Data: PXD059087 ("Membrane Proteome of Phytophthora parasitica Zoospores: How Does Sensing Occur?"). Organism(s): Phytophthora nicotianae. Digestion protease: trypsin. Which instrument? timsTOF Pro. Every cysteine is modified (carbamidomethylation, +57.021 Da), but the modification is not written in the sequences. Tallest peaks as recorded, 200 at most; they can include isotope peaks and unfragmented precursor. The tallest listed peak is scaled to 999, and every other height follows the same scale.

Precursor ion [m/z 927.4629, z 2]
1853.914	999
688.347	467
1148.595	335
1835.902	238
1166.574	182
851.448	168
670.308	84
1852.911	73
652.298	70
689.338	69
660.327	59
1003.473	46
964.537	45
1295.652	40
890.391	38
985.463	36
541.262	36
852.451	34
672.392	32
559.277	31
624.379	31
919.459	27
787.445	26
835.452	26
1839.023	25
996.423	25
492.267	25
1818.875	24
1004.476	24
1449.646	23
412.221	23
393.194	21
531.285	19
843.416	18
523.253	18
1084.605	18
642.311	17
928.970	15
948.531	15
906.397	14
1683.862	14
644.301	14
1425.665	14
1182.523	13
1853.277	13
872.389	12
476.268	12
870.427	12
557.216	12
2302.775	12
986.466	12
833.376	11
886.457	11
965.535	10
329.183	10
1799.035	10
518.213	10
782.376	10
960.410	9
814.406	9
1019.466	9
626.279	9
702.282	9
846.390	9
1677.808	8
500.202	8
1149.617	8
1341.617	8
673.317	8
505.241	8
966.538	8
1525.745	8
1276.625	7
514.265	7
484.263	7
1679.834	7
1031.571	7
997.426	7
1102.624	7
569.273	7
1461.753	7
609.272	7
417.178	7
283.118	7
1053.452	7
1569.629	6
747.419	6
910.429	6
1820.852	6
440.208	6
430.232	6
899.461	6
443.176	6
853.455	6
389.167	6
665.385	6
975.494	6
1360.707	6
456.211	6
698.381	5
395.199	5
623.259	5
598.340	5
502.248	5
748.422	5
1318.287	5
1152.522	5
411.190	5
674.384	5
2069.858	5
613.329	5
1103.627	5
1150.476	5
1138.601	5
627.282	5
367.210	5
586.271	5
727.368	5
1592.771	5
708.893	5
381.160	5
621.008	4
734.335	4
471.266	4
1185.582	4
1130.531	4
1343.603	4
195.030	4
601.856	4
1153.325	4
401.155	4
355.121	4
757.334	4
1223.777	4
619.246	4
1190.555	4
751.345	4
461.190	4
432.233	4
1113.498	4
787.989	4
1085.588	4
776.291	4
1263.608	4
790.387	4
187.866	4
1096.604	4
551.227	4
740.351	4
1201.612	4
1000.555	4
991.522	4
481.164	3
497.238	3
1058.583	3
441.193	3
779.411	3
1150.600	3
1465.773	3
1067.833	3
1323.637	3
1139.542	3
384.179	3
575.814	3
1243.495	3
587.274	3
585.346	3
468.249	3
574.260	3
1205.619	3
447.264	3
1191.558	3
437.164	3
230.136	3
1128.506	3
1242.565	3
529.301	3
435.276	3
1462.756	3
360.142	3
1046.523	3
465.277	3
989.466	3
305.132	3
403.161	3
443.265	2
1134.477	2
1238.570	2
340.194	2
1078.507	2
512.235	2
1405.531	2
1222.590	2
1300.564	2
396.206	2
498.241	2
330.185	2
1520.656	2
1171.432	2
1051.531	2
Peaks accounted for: 393.19 -> y3 | 492.27 -> y4 | 851.45 -> y7 | 964.54 -> y8 | 1295.65 -> y10 | 1525.75 -> y12 | 329.18 -> b4 | 430.23 -> b5 | 559.28 -> b6 | 890.39 -> b8 | 1003.47 -> b9 | 1263.61 -> b11 | 1461.75 -> b13 | 1679.83 -> b15 | 787.45 -> y7-64 | 412.22 -> b5-18 | 541.26 -> b6-18 | 670.31 -> b7-18 | 872.39 -> b8-18 | 985.46 -> b9-18 | 1853.91 -> precursor | 330.19 -> b4 isotope | 852.45 -> y7 isotope | 853.46 -> y7 2nd isotope | 965.54 -> y8 isotope | 966.54 -> y8 2nd isotope | 986.47 -> b9-18 isotope | 1004.48 -> b9 isotope | 1462.76 -> b13 isotope
Peptide call: GLGTTEEW(ox)IYPVVM(ox)AR
Match confidence: low
Other contenders: nothing close